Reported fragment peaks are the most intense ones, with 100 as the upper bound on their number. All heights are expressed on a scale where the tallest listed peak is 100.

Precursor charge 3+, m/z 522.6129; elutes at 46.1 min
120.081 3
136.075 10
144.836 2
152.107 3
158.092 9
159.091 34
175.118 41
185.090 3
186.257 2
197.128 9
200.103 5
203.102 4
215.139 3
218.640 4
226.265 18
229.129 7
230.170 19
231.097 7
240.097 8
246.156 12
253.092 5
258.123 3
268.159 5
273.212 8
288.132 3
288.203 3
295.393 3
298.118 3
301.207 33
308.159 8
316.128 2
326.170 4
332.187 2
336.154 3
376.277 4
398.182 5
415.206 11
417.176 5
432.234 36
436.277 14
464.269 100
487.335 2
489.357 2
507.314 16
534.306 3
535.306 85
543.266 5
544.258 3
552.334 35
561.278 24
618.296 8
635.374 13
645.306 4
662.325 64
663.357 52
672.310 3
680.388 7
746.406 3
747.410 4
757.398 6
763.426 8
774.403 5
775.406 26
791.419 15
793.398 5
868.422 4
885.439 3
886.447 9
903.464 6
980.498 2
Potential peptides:
1. (+229.16)-AYAQQLTEWAR: secure
Mods: a TMT 6/10/11-plex tag on the N-terminus
Chemical formula: C68[13C]4H109N18[15N]O20
Calculated monoisotopic mass: 1564.8201 Da
Mass error: -2.0 ppm
Bonds covered: 10 of 10
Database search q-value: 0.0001
Source protein: Protein kinase C and casein kinase substrate in neurons protein 2 (PACSIN2, Q9UNF0)
Position in protein: 54-64
Protein's organism: Homo sapiens
Order not shown by the fragments: none
Assignments: {"464.269": "b2+", "535.306": "b3+", "662.325": "y5+", "663.357": "b4+", "175.118": "y1+", "432.234": "y3+", "159.091": "immonium W", "301.207": "b1+", "775.406": "y6+", "561.278": "y4+", "230.170": "intact tag", "507.314": "a3+", "791.419": "b5+", "436.277": "a2+", "635.374": "a4+", "246.156": "y2+", "415.206": "y3-NH3+", "136.075": "immonium Y", "886.447": "y7-NH3+", "158.092": "y1-NH3+", "197.128": "internal LT-H2O", "273.212": "a1+", "763.426": "a5+", "229.129": "y2-NH3+", "231.097": "internal TE", "903.464": "y7+", "757.398": "y6-H2O+", "543.266": "y4-H2O+", "417.176": "internal TEW", "200.103": "internal AQ", "774.403": "b5-NH3+", "203.102": "internal TE-CO", "215.139": "internal LT", "258.123": "internal WA", "298.118": "internal EW-H2O", "288.132": "internal EW-CO", "316.128": "internal EW"}

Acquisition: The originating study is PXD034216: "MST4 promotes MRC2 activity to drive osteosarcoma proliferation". Organism: Homo sapiens. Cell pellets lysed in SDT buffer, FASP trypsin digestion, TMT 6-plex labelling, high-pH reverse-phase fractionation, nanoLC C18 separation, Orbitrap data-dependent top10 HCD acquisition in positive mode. Sample details: strain: SaOS-2; material: osteosarcoma cells; tmt mix: MST4 overexpression and empty vector control, three replicates each. Proteolysis: trypsin. Peptides were fragmented with HCD and the spectra were recorded on Orbitrap Fusion.